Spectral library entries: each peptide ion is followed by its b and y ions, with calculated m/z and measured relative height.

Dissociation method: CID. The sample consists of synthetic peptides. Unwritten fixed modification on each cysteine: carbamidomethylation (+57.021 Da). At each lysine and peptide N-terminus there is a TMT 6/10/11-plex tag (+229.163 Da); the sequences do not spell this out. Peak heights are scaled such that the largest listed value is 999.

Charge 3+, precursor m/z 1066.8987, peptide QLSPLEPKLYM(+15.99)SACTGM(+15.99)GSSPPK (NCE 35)
[
570.381: 999 = y3+
897.524: 799 = b6+
1151.586: 799 = y17++
1315.157: 799 = b20++
1321.176: 599 = y20++
558.345: 500 = b3+
376.276: 400 = y1+
657.413: 300 = y4+
814.495: 300 = b10++
1364.692: 300 = y21++
358.229: 200 = b1+
471.313: 200 = b2+
473.328: 200 = y2+
676.421: 200 = b8++
732.963: 200 = b9++
801.467: 200 = y6+
888.013: 200 = b11++
1005.524: 200 = y8+
1097.586: 200 = b15++
1199.615: 200 = b17++
1266.602: 200 = y10+
1271.641: 200 = b19++
744.445: 100 = y5+
768.482: 100 = b5+
931.529: 100 = b12++
967.047: 100 = b13++
1228.125: 100 = b18++
]

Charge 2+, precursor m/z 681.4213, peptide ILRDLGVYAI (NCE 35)
[
615.874: 999 = b9++
580.355: 899 = b8++
996.640: 180 = b7+
498.824: 150 = b7++
727.466: 120 = b4+
1159.704: 80 = b8+
449.290: 70 = b6++
1019.588: 70 = y9+
897.572: 40 = b6+
343.254: 30 = b1+
635.376: 30 = y6+
906.504: 30 = y8+
1230.741: 30 = b9+
366.202: 20 = y3+
456.338: 20 = b2+
612.439: 20 = b3+
840.550: 20 = b5+
420.779: 10 = b5++
]

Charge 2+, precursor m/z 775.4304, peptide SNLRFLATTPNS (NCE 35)
[
722.909: 999 = b11++
617.333: 292 = y11++
1233.715: 281 = b9+
700.430: 225 = b4+
665.888: 202 = b10++
317.146: 157 = y3+
1031.620: 101 = b7+
516.314: 90 = b7++
566.837: 90 = b8++
1132.668: 90 = b8+
960.583: 79 = b6+
703.362: 67 = y7+
418.193: 56 = y4+
544.329: 56 = b3+
480.795: 45 = b6++
590.278: 45 = y6+
1006.532: 45 = y9+
431.245: 34 = b2+
560.311: 34 = y10++
847.499: 34 = b5+
503.769: 22 = y9++
850.430: 22 = y8+
1119.616: 22 = y10+
519.241: 11 = y5+
]

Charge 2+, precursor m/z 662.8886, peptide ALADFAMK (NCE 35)
[
600.355: 999 = b4+
725.422: 999 = y4+
1024.570: 290 = y7+
911.486: 280 = y6+
840.449: 250 = y5+
414.291: 240 = b2+
578.353: 200 = y3+
818.461: 200 = b6+
301.207: 190 = b1+
376.276: 190 = y1+
507.316: 190 = y2+
747.424: 160 = b5+
485.328: 150 = b3+
949.501: 130 = b7+
456.247: 10 = y6++
]

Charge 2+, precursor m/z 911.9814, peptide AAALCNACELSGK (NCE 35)
[
1267.597: 999 = y9+
443.282: 789 = b3+
633.413: 629 = y4+
556.366: 609 = b4+
520.329: 599 = y3+
1380.681: 599 = y10+
1190.550: 579 = b9+
1107.567: 549 = y8+
372.244: 539 = b2+
1303.634: 480 = b10+
1522.755: 480 = y12+
1451.718: 460 = y11+
922.487: 440 = y6+
993.524: 440 = y7+
830.439: 420 = b6+
433.297: 350 = y2+
716.396: 350 = b5+
301.207: 260 = b1+
1390.666: 260 = b11+
762.456: 250 = y5+
901.476: 220 = b7+
1061.507: 220 = b8+
376.276: 130 = y1+
634.302: 90 = y9++
1447.687: 80 = b12+
690.844: 20 = y10++
761.881: 20 = y12++
]

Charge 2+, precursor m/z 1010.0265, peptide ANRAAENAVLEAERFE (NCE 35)
[
862.966: 999 = b14++
842.468: 959 = b6+
651.310: 639 = y5+
1368.743: 589 = b11+
1177.585: 539 = y10+
936.500: 500 = b15++
992.505: 440 = y8+
784.915: 340 = b13++
451.230: 320 = y3+
1568.823: 280 = b13+
1126.617: 250 = b9+
1448.702: 250 = y13+
893.436: 200 = y7+
514.278: 190 = b8++
956.511: 190 = b7+
684.875: 180 = b11++
1239.701: 180 = b10+
563.812: 150 = b9++
571.351: 150 = b3+
1063.542: 140 = y9+
720.394: 130 = b12++
1377.664: 120 = y12+
620.354: 110 = b10++
713.426: 110 = b5+
1027.548: 110 = b8+
780.352: 100 = y6+
802.905: 100 = y14++
859.926: 100 = y15++
1439.780: 80 = b12+
415.250: 70 = b2+
1306.627: 60 = y11+
642.388: 50 = b4+
580.273: 40 = y4+
301.207: 20 = b1+
589.296: 20 = y10++
653.817: 10 = y11++
689.336: 10 = y12++
]

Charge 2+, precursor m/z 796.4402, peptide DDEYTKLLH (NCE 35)
[
718.906: 999 = b8++
662.363: 869 = b7++
605.821: 210 = b6++
460.224: 180 = b2+
1436.804: 140 = b8+
752.330: 120 = b4+
1132.656: 120 = y7+
345.197: 90 = b1+
739.503: 90 = y4+
1003.614: 80 = y6+
589.267: 70 = b3+
1247.683: 60 = y8+
1323.720: 50 = b7+
840.550: 40 = y5+
853.378: 30 = b5+
1210.636: 30 = b6+
624.345: 20 = y8++
269.161: 10 = y2+
502.311: 10 = y6++
566.832: 10 = y7++
]